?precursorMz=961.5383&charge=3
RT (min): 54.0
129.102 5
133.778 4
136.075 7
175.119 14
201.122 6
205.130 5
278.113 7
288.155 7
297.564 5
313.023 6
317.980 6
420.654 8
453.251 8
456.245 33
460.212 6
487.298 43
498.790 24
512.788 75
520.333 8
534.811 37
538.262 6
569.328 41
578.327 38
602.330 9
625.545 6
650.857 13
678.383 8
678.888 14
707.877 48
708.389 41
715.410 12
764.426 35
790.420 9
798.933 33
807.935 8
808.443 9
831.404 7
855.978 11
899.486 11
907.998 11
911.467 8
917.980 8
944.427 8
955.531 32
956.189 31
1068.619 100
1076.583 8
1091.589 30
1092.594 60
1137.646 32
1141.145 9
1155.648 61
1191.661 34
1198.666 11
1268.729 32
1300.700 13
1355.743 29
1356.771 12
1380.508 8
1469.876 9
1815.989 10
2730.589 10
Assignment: RLIHNYNLIYNLSLSPQKIDQALR
Confidence: near certain
Modifications: none
Elemental formula: C130H212N38O36
Precursor mass error: +0.1 ppm
Intensity explained: 68%
Bonds covered: 14 of 23
Neutral mass: 2881.593 Da
Order not fixed by the main ion series: R1-H4, N5-N7, P16-K18, Q21-L23
Fragment matches: 136.075 -> imm(Y); 175.119 -> y1; 201.122 -> internal LS; 278.113 -> internal NY; 288.155 -> internal SLS; 456.245 -> b7 2+; 487.298 -> y4; 512.788 -> b8 2+; 520.333 -> b4; 534.811 -> y9 2+; 569.328 -> b9 2+; 578.327 -> y10 2+; 602.330 -> y5; 650.857 -> b10 2+; 678.383 -> y12 2+; 707.877 -> b11 2+; 715.410 -> y6; 764.426 -> b12 2+; 798.933 -> b13-H2O 2+; 807.935 -> b13 2+; 808.443 -> b13 2+ isotope; 855.978 -> b14-NH3 2+; 899.486 -> b15-NH3 2+; 907.998 -> b15 2+; 955.531 -> precursor-H2O 3+; 1068.619 -> y9; 1137.646 -> b9; 1141.145 -> b19 2+; 1155.648 -> y10; 1198.666 -> b20 2+; 1268.729 -> y11; 1300.700 -> b10; 1355.743 -> y12

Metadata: Species: Homo sapiens. Protein digestion was performed with trypsin. Fragmentation technique: HCD.